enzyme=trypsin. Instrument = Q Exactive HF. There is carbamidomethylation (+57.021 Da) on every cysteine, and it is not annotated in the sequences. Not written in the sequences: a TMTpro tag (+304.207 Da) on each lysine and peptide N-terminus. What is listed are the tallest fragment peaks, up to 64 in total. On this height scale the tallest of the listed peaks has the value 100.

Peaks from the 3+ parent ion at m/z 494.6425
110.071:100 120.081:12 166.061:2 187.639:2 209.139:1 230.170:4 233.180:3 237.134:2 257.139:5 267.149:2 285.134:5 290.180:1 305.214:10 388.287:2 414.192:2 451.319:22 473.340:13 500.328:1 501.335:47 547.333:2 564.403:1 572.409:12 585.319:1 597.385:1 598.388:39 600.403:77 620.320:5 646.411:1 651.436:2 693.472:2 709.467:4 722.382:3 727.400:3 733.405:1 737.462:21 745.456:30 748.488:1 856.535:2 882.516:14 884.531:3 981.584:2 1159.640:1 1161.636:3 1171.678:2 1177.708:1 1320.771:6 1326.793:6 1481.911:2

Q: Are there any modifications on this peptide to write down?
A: No, there is none to report.

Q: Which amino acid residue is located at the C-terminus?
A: K = lysine.

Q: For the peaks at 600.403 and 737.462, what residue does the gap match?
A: The spacing of 137.059 matches histidine (H), whose residue mass is 137.059.

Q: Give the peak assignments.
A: {"110.071": "immonium H", "120.081": "immonium F", "209.139": "internal VH-CO", "237.134": "internal VH", "257.139": "internal HF-CO", "285.134": "internal HF", "305.214": "tag ion", "451.319": "y1", "473.340": "a2", "501.335": "b2", "572.409": "a3", "598.388": "y2", "600.403": "b3", "709.467": "a4", "737.462": "b4", "745.456": "y3", "856.535": "a5", "882.516": "y4", "884.531": "b5", "981.584": "y5", "1481.911": "prec"}

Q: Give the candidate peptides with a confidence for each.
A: PVVHFFK
Match probability: 99%